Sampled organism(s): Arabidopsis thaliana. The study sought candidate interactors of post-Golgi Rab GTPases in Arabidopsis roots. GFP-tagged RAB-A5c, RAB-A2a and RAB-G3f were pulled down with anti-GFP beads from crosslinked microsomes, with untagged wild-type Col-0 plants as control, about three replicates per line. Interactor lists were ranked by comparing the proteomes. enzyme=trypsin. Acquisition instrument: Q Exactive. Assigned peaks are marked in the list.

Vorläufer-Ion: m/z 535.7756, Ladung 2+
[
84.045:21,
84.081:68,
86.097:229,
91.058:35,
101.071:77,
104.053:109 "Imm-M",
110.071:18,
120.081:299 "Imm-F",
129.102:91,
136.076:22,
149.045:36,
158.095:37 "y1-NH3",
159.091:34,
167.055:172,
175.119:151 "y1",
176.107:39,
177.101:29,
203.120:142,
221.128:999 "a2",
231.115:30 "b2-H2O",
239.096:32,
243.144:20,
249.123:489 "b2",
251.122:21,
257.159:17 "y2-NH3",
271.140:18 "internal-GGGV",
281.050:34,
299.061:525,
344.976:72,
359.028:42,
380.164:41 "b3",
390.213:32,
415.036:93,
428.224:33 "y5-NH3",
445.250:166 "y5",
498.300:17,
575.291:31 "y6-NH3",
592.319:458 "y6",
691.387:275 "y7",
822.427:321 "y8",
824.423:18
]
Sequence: TFMVFGGGVR
Reliability: 99%
Lower-ranked matches: -
Modifications: none
Formula: C49H75N13O12S
Theoretical neutral mass: 1069.5379 Da
Mass error: -1.2 ppm
Cleavages seen: 5 of 9
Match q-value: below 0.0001
Stretches of unproven order: T1-F2, G6-V9